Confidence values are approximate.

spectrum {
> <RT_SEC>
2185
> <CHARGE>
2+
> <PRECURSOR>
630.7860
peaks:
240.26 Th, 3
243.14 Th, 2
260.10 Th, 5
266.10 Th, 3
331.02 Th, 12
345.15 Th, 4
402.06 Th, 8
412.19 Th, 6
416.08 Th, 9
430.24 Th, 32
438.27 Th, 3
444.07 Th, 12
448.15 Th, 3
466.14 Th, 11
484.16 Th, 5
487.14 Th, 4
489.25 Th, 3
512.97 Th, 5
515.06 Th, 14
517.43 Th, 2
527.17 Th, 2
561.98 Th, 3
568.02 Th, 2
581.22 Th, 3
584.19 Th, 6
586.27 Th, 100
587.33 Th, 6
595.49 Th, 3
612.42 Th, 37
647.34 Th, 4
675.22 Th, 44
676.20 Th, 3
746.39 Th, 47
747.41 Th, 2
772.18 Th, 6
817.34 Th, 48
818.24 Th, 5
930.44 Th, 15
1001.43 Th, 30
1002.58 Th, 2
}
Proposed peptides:
* VC(cam)AIAC(cam)PPGC(cam)R	near certain, 99%
Theoretical neutral mass: 1259.5573 Da
Explained intensity: 74%
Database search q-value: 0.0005
Measured neutral mass: 1259.557 Da
Peak identities: b(2) 260.10, b(3) 331.02, a(4) 416.08, b(4) 444.07, y(8)²⁺ 466.14, y(4) 489.25, b(5) 515.06, y(10)²⁺ 581.22, y(5) 586.27, y(5)+i 587.33, a(6) 647.34, b(6) 675.22, b(6)+i 676.20, y(6) 746.39, y(6)+i 747.41, b(7) 772.18, y(7) 817.34, y(7)+i 818.24, y(8) 930.44, y(9) 1001.43, y(9)+i 1002.58

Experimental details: Sample from Nephila pilipes. Experimental condition: material: dragline silk. Protease for the digest: trypsin. Data were collected on LTQ Orbitrap. MS2 resolution: low (0.5 m/z tolerance).